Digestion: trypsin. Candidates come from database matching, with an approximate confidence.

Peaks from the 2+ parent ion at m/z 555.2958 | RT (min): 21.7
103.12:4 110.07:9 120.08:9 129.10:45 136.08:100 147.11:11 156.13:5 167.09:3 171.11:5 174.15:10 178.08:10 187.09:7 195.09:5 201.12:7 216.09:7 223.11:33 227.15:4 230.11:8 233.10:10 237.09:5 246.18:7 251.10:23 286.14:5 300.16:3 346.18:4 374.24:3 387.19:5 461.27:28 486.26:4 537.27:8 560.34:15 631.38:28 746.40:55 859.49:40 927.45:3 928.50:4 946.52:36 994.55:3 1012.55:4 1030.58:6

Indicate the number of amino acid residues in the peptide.
Its length is 10 residues.

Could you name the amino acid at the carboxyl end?
K (lysine).

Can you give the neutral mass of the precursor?
1108.577 Da, where the mass equals 2 times (m/z − 1.00728).

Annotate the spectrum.
y1 +K 147.11
y2 +V 246.18
y3 +Q 374.24
y4 +S 461.27
y5 +V 560.34
y6 +A 631.38
y7 +D 746.40
y8 +L 859.49
y9 +S 946.52
b2 +YS 251.10
y1-H2O 129.10
y9-H2O 928.50
b3-H2O 346.18
a2 223.11
int AV 171.11
int SL 201.12
int DAV 286.14
int LDA 300.16
int SLDA 387.19
Y immonium 136.08

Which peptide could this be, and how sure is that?
YSLDAVSQVK
Estimated confidence: 0.99

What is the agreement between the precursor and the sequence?
Theoretical m/z = 555.2955, thus error = +0.5 ppm.

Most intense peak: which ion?
Ion: Y immonium. m/z: 136.08. Corresponds to the immonium ion of tyrosine.

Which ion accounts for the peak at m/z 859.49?
At m/z 859.49: y8, corresponding to the last 8 residues (LDAVSQVK), charge 1+.

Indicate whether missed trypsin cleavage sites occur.
None.